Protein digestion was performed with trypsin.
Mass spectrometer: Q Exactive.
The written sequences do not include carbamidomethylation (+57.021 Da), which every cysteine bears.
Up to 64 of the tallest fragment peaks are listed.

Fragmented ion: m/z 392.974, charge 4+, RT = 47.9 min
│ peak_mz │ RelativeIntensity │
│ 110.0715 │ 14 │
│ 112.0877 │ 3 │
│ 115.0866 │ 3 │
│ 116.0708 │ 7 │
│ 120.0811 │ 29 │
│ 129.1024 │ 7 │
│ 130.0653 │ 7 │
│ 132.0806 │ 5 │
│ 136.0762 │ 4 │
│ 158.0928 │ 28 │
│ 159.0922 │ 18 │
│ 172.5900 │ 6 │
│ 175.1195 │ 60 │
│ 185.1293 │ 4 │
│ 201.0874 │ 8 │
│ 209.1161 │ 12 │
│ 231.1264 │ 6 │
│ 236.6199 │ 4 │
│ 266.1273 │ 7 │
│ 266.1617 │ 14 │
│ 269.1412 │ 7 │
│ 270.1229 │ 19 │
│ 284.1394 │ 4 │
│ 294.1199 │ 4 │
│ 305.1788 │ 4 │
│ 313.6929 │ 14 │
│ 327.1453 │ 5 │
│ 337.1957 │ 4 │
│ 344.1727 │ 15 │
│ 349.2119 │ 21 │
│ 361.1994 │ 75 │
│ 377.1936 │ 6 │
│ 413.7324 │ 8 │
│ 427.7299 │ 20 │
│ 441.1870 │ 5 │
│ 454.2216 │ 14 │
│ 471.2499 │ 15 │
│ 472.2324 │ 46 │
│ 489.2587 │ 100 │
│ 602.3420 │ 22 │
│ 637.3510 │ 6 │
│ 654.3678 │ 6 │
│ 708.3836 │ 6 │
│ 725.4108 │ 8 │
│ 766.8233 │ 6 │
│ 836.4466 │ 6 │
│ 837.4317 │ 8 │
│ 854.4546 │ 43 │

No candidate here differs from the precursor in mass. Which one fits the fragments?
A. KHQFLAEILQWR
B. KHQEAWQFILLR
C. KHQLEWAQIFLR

Option A.

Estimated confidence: 99%
Fragment ions: 110.0715 (immonium H); 112.0877 (immonium R-NH3); 120.0811 (immonium F); 132.0806 (b3+++); 158.0928 (y1-NH3); 159.0922 (immonium W); 172.5900 (y2-NH3++); 175.1195 (y1); 185.1293 (int. LA); 201.0874 (int. AE); 236.6199 (y3-NH3++); 266.1273 (int. HQ); 266.1617 (b2); 344.1727 (y2-NH3); 361.1994 (y2); 377.1936 (b3-NH3); 413.7324 (y6-H2O++); 427.7299 (b7++); 471.2499 (y3-H2O); 472.2324 (y3-NH3); 489.2587 (y3); 602.3420 (y4); 637.3510 (b5-NH3); 654.3678 (b5); 708.3836 (b6-NH3); 725.4108 (b6); 836.4466 (b7-H2O); 837.4317 (b7-NH3); 854.4546 (b7)